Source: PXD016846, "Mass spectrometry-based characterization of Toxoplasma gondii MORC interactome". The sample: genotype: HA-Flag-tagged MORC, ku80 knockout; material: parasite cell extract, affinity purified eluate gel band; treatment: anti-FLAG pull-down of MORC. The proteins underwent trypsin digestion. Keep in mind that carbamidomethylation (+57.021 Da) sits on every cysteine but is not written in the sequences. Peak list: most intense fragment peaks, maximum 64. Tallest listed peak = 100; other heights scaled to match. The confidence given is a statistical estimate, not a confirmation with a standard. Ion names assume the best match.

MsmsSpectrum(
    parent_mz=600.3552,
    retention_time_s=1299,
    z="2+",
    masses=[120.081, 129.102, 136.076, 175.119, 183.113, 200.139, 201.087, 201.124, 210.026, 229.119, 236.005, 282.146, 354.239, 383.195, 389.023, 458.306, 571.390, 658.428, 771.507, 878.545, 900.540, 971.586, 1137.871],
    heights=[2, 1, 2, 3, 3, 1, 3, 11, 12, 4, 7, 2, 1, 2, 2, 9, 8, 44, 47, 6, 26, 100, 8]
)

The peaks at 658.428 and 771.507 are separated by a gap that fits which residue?
Measured gap 113.079 versus residue mass 113.084: a match to leucine or isoleucine (L/I).

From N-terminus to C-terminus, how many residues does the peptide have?
Residue count: 11.

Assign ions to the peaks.
y1 at 175.119; int AE at 201.087; a2 at 201.124; b2 at 229.119; b3-H2O at 282.146; y4 at 458.306; y5 at 571.390; y6 at 658.428; y7 at 771.507; y8 at 900.540; y9 at 971.586

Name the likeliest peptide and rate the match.
EVAELSLGLIR - 0.99

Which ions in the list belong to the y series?
y1, y4, y5, y6, y7, y8 and y9.

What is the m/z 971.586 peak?
m/z: 971.586 | Ion: y9 | Description: the last 9 residues (AELSLGLIR), charge 1+

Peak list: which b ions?
b2.